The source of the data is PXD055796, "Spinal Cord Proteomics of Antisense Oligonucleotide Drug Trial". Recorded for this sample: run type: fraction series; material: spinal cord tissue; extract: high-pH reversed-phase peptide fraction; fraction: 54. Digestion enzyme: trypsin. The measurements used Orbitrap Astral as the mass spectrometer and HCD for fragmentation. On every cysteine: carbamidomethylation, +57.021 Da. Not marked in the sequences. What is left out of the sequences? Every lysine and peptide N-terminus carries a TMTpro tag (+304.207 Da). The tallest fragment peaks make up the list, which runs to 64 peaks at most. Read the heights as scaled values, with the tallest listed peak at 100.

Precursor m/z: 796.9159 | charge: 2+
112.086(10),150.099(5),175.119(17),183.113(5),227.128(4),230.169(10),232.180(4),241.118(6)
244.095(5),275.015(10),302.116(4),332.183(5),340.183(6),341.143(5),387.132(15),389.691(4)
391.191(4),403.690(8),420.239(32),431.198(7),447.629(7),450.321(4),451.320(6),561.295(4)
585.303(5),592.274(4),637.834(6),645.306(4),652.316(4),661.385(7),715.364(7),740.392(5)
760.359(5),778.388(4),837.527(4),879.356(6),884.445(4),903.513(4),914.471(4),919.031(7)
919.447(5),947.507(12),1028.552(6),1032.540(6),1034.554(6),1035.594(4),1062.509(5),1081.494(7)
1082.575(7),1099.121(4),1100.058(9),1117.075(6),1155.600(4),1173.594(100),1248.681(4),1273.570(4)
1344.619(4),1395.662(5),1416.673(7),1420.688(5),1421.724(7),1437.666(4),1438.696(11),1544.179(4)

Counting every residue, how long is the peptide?
Peptide length = 11 residues.

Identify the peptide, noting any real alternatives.
DPECLLVATDR, probability 0.99

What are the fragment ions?
imm(R-NH3) (112.086) | y1+ (175.119) | internal PEC (387.132) | y3+ (391.191) | b1+ (420.239) | y5+ (561.295) | b5+ (919.447) | y8+ (947.507) | b6+ (1032.540) | y10-H2O+ (1155.600) | y10+ (1173.594)

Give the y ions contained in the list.
y1, y3, y5, y8 and y10.

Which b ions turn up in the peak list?
b1, b5 and b6.